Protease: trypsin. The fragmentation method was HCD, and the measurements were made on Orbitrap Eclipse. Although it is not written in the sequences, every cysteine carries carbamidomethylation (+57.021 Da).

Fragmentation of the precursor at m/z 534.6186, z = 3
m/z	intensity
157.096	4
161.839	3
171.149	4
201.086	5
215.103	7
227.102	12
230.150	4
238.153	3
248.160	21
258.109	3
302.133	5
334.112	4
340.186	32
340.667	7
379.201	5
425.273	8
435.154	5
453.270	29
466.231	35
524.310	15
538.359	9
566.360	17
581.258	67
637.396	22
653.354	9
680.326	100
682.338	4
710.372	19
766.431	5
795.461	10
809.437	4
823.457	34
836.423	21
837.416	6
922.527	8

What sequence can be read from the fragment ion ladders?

A precursor at m/z 534.6186 with charge 3+ means a neutral mass of 1600.834 Da.

From the C-terminus, the y series, with water plus one proton (19.018) as its origin:
y2 248.160: +229.142 = possibly K + T (order not shown)
y3 379.201: +131.041 = M
y4 466.231: +87.030 = S
y5 581.258: +115.027 = D
y6 680.326: +99.068 = V
y 836.423: +156.097 = possibly R, or G + V (order not shown)
MH+ - last y ion: 765.42 = a gap (residues unknown)

b ladder, starting at 1.007 for a proton, read from the N-terminus:
b 340.186: +339.179 = a gap (residues unknown)
b 453.270: +113.084 = L/I
b 566.360: +113.090 = L/I
b 637.396: +71.036 = A
b 766.431: +129.035 = E
b 823.457: +57.026 = G
b 922.527: +99.070 = V

These singly charged ions give only part of the sequence: [gap 339.179]LLAEGVVDSM[gap 229.142]. L stands for leucine or isoleucine, which have the same mass.

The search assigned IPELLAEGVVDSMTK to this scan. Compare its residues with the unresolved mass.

IPE weighs 339.179, for the gap of 339.179.
TK weighs 229.143, for the gap of 229.142.
The peptide's calculated mass is 1600.838 Da.

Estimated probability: 0.99
Labelled peaks: 680.326 y6, 581.258 y5, 466.231 y4, 823.457 b8, 340.186 b3, 453.270 b4, 637.396 b6, 836.423 y8, 248.160 y2, 566.360 b5, 524.310 internal PELLA, 227.102 internal PE, 795.461 a8, 653.354 internal PELLAE, 538.359 a5, 425.273 a4, 922.527 b9, 215.103 internal VD, 340.667 y6^2, 379.201 y3, 766.431 b7, 201.086 internal AE, 302.133 internal VDS, 435.154 internal DSMT, 157.096 internal GV, 230.150 y2-H2O, 258.109 internal AEG